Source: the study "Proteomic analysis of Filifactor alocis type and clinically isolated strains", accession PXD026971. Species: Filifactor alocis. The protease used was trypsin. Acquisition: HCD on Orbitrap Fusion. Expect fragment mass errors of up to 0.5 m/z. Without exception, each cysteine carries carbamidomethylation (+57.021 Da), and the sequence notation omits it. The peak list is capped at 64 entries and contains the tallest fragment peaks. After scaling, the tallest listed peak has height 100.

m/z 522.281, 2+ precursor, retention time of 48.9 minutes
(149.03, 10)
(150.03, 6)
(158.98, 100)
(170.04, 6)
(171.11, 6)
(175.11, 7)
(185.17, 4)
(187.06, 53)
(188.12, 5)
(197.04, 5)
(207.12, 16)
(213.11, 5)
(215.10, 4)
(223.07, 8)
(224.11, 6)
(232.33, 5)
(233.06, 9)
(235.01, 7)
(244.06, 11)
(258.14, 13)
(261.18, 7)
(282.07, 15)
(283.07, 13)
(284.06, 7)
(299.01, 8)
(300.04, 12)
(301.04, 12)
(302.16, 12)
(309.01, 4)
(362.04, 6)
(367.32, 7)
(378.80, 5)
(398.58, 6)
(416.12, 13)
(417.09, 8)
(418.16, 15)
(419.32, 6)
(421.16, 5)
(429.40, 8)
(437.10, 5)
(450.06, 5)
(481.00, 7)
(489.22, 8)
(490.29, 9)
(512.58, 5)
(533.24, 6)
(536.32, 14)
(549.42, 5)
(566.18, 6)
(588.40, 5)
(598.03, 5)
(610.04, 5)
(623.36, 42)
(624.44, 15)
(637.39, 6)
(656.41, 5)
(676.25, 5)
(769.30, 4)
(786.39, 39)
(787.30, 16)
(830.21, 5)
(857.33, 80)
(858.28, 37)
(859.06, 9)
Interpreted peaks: 175.11 y1, 536.32 y4, 623.36 y5, 786.39 y6, 857.33 y7, 187.06 b2, 258.14 b3, 421.16 b4, 490.29 b5-H2O, 158.98 a2, 624.44 y5 isotope, 787.30 y6 isotope, 858.28 y7 isotope
Best match: SVAYSVVYR
P(correct): 99%
Modified residues: none
Elemental formula: C48H74N12O14
Calculated monoisotopic mass: 1042.5447 Da
Matched intensity: 54%
Taxon: Filifactor alocis
Order not fixed by the main ion series: S1-V2, V6-Y8